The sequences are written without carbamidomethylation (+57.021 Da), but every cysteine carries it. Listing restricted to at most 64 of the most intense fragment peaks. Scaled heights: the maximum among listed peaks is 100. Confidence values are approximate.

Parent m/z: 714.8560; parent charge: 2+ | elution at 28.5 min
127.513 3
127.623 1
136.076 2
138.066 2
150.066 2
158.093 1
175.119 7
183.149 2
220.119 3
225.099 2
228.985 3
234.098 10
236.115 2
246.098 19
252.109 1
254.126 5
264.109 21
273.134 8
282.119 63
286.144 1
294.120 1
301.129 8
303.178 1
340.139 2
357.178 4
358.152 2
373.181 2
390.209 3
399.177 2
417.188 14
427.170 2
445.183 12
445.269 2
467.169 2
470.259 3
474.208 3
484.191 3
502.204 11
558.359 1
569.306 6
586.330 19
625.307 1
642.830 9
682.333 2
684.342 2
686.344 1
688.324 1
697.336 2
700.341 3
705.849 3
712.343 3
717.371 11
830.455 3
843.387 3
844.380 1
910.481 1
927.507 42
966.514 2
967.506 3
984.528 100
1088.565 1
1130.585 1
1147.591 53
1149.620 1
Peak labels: 175.119 y1 +R, 303.178 y2 +Q, 390.209 y3 +S, 586.330 y5 +PV, 717.371 y6 +M, 830.455 y7 +I, 927.507 y8 +P, 984.528 y9 +G, 1147.591 y10 +Y, 642.830 y11^2 +H, 686.344 y12^2 +S, 282.119 b3 +GSH, 445.183 b4 +Y, 502.204 b5 +G, 712.343 b7 +PI, 843.387 b8 +M, 158.093 y1-NH3, 373.181 y3-NH3, 569.306 y5-NH3, 700.341 y6-NH3, 910.481 y8-NH3, 966.514 y9-H2O, 967.506 y9-NH3, 264.109 b3-H2O, 427.170 b4-H2O, 484.191 b5-H2O, 254.126 a3, 417.188 a4, 474.208 a5, 684.342 a7, 705.849 prec-H2O^2, 225.099 SH internal, 273.134 HY-CO internal, 301.129 HY internal, 358.152 HYG internal, 136.076 imm. Y
Proposed sequence: GSHYGPIMPVSQR (prob. 99%)
Molecular formula: C62H97N19O18S
Explained intensity: 85%
Cleavages seen: 11 of 12
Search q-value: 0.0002
Residues whose order the peaks leave open: P9-V10

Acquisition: Sample conditions: organism: Metallosphaera javensis and Candidatus Micrarchaeota ARM-1; material: whole cells; treatment: co-culture with symbiont ARM-1. Enzymatic digestion was performed using trypsin. Instrument: Orbitrap Exploris 480; fragmentation: HCD.